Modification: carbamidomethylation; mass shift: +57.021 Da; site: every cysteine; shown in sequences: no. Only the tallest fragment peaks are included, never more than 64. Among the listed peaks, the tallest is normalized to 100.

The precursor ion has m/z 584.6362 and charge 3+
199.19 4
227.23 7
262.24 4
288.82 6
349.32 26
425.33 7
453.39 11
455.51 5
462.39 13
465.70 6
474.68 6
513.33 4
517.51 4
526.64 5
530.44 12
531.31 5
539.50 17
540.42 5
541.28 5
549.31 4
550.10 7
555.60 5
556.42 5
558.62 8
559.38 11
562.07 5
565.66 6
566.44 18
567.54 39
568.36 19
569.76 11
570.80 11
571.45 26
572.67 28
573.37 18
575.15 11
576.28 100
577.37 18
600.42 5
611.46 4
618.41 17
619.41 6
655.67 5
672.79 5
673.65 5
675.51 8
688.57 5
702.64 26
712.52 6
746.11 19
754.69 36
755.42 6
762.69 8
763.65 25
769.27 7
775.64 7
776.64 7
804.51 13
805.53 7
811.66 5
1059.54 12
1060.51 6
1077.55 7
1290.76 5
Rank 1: LLYDIWGDTVNISSR 0.99
Modified residues: none; Calculated mass: 1750.8890 Da; Error: -1.3 ppm; Matched intensity: 57%; Bond coverage: 8 of 14; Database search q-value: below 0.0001; Neutral mass: 1750.887 Da; Order not shown by the fragments: Y3-I5, G7-T9, S14-R15
Fragment matches: 262.24 y(2) +SR | 349.32 y(3) +S | 462.39 y(4) +I | 576.28 y(5) +N | 288.82 y(5)²⁺ | 675.51 y(6) +V | 567.54 y(10)²⁺ | 763.65 y(13)²⁺ +YDI | 227.23 b(2) +LL | 618.41 b(5) +YDI | 804.51 b(6) +W | 1077.55 b(9) +GDT | 539.50 b(9)²⁺ | 1290.76 b(11) +VN | 702.64 b(12)²⁺ +I | 746.11 b(13)²⁺ +S | 754.69 y(13)-H2O²⁺ | 600.42 b(5)-H2O | 1059.54 b(9)-H2O | 530.44 b(9)-H2O²⁺ | 199.19 a(2) | 577.37 y(5) 13C | 619.41 b(5) 13C | 805.53 b(6) 13C | 1060.51 b(9)-H2O 13C

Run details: The sample is from Magallana gigas. Sample details: material: gill mitochondria; extract: phosphoprotein-enriched mitochondrial proteins. Peptides were produced with trypsin as the protease. Fragmentation used: CID. MS2 resolution: low (0.5 m/z tolerance).